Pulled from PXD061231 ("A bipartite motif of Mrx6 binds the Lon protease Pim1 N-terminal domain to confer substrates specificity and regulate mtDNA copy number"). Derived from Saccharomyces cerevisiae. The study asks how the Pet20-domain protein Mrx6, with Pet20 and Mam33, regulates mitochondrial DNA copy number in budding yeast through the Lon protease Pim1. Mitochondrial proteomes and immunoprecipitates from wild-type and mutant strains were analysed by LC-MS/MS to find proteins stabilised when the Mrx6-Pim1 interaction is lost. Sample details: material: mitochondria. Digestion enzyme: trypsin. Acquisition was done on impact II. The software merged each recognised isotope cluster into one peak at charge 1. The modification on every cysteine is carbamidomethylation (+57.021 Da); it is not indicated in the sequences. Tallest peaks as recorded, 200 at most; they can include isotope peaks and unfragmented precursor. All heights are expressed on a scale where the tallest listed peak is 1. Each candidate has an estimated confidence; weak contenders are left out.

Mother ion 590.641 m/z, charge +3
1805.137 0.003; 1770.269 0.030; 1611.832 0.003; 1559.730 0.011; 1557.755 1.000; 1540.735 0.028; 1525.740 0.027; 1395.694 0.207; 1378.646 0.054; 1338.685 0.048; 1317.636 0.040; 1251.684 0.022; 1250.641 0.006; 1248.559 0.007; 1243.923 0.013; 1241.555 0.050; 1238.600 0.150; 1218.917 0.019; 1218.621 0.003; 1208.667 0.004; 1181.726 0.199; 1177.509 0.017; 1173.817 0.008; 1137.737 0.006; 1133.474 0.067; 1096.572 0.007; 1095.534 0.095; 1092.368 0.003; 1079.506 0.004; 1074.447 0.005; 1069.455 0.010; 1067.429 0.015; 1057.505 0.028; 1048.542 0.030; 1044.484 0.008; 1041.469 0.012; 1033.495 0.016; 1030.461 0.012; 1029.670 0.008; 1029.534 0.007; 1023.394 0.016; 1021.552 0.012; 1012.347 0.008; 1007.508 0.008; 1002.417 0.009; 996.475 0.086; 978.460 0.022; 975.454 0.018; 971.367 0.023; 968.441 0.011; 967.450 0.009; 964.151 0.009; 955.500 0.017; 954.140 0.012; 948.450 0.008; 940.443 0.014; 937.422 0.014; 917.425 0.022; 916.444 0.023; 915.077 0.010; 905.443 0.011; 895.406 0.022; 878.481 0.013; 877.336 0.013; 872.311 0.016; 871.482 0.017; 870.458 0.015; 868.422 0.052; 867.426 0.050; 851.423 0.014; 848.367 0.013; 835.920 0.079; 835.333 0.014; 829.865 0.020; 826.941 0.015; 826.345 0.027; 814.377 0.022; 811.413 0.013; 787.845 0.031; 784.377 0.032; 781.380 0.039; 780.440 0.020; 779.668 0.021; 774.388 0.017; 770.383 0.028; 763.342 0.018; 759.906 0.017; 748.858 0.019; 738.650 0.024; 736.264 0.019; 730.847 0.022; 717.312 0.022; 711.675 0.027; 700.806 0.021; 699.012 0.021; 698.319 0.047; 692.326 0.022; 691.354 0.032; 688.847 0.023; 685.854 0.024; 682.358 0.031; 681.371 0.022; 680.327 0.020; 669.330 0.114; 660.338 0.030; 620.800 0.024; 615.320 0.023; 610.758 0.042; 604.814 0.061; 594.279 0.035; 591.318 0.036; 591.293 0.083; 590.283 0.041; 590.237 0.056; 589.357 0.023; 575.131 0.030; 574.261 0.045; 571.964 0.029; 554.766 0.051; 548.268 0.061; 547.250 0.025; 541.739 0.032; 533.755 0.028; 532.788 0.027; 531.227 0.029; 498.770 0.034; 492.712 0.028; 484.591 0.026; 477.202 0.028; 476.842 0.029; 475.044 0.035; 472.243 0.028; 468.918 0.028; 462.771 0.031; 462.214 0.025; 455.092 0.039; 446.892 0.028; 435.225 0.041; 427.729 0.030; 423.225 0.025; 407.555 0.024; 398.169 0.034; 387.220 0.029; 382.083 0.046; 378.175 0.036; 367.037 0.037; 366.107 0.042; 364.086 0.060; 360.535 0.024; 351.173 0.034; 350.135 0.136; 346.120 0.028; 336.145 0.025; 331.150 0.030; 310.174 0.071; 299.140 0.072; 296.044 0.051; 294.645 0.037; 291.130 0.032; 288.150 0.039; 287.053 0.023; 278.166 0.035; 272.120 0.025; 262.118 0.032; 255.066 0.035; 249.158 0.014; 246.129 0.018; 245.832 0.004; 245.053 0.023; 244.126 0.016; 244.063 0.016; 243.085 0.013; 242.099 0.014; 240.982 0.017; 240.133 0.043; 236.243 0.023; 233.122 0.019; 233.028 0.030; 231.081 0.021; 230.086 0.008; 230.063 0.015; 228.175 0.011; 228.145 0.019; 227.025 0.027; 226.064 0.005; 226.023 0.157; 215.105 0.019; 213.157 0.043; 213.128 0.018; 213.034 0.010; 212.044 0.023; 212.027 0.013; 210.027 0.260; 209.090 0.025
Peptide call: VIYGELVEGERSQYK
Match confidence: 99%
PTMs: none; Bonds covered: 9 of 14; From protein: Small ribosomal subunit protein mS45 (MRPS35, P53292)
Peak annotations: 1557.755: y13; 350.135: YGE internal; 669.330: y11^2; 1095.534: y9; 996.475: y8; 835.920: y14^2; 310.174: y2; 604.814: y10^2; 548.268: y9^2; 868.422: y7 M+1; 867.426: y7; 213.157: b2; 660.338: y11-H2O^2; 770.383: y13-H2O^2; 1540.735: y13-NH3; 688.847: y12-H2O^2; 681.371: y5; 978.460: y8-H2O